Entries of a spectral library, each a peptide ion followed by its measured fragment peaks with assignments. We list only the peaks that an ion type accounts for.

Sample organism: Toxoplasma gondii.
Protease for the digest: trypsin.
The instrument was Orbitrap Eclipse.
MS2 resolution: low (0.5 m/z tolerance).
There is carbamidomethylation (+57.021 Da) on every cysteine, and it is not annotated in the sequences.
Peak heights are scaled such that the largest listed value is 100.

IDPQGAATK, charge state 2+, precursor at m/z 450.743
[788.5, 4] y(8) M+1
[787.5, 8] y(8)
[673.5, 20] y(7) M+1
[672.5, 57] y(7)
[654.4, 5] y(7)-H2O
[576.4, 5] y(6) M+1
[575.4, 17] y(6)
[559.4, 3] y(6)-NH3 M+1
[558.4, 12] y(6)-NH3
[557.4, 4] y(6)-H2O
[448.3, 7] y(5) M+1
[447.3, 31] y(5)
[429.2, 4] y(5)-H2O
[336.9, 100] y(7)++
[319.3, 6] y(3)
[248.1, 4] y(2)
[229.1, 17] b(2)
[201.2, 21] a(2)
[147.2, 8] y(1)
[129.1, 9] y(1)-H2O
Chance of being right: 0.99

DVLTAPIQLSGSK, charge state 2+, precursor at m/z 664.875
[1114.8, 15] y(11)
[1002.7, 21] y(10) M+1
[1001.7, 57] y(10)
[901.6, 18] y(9) M+1
[900.6, 45] y(9)
[830.5, 42] y(8) M+1
[829.6, 100] y(8)
[682.5, 9] a(7)
[619.4, 17] y(6)
[500.3, 25] b(5)
[482.3, 18] b(5)-H2O
[450.9, 12] y(9)++
[429.2, 15] b(4)
[415.2, 70] y(8)++
[378.3, 13] y(4)
[328.1, 16] b(3)
[215.1, 62] b(2)
[197.1, 13] b(2)-H2O
[187.1, 78] a(2)
[147.1, 11] y(1)
[129.1, 10] y(1)-H2O
Chance of being right: 0.99